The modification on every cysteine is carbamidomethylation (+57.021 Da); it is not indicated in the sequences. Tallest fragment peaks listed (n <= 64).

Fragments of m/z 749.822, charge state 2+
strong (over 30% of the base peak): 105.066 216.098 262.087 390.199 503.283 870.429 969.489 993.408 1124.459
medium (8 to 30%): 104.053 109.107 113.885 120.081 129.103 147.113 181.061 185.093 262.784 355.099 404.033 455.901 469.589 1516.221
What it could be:
1. GGM[+15.9949]IMCSNEINEK (fairly high, 90%)
PTMs: oxidation on M3
Theoretical neutral mass: 1497.6262 Da
Matched intensity: 32%
Bond coverage: 5 of 12
Species: Anaerostipes caccae
Residues whose order the peaks leave open: G1-M3, M5-E9, N11-E12
Peaks accounted for:
104.053 → imm M
129.103 → y1-H2O
147.113 → y1
262.087 → b3
390.199 → y3
503.283 → y4
1124.459 → y9

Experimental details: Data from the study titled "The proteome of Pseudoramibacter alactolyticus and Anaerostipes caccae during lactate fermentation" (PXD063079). Species in the dataset: Anaerostipes caccae and Pseudoramibacter alactolyticus. Sample details: material: cells; time: mid-exponential phase. The proteins underwent trypsin digestion. Fragmentation was carried out by HCD, with Q Exactive as the instrument.